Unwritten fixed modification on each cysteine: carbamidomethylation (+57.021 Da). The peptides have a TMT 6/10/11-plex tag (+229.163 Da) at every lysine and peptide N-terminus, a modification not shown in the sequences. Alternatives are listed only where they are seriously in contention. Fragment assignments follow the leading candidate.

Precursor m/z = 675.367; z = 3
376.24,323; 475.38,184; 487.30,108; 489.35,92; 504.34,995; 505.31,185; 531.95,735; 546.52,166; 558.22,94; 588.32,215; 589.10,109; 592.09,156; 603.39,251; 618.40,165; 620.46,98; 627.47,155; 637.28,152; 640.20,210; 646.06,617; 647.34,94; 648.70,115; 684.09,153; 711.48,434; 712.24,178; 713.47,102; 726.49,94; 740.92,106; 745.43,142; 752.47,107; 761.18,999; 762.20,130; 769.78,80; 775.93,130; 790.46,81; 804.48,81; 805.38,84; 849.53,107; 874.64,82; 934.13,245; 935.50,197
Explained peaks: y1 (376.24); y2 (504.34); y3 (603.39); y5 (849.53); b6 2+ (475.38); b7 2+ (531.95); b8 2+ (588.32); b9 2+ (646.06); b10 2+ (711.48); b11 2+ (761.18); b2-H2O or y2-NH3 (487.30)
Top candidate: FQESNNLLDMVQK - 90%
Modifications: only the fixed ones; Monoisotopic mass: 2023.0814 Da; Backbone bonds with an ion: 7 of 12; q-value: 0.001; Neutral mass: 2023.079 Da; Order taken from the database: F1-N6

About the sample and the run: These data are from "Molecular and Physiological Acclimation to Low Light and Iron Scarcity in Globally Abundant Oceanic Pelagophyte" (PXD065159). Sample from Pelagomonas calceolata. Conditions of this sample: strain: CCMP1756; material: cells; medium: Aquil synthetic seawater; mixed conditions: iron replete, deplete and resupply at high and low light, day and night, plus pooled reference; fraction: 4. Proteins were subjected to digestion with trypsin. Spectra from LTQ Orbitrap Velos, fragmentation method CID. Expect fragment mass errors of up to 0.5 m/z.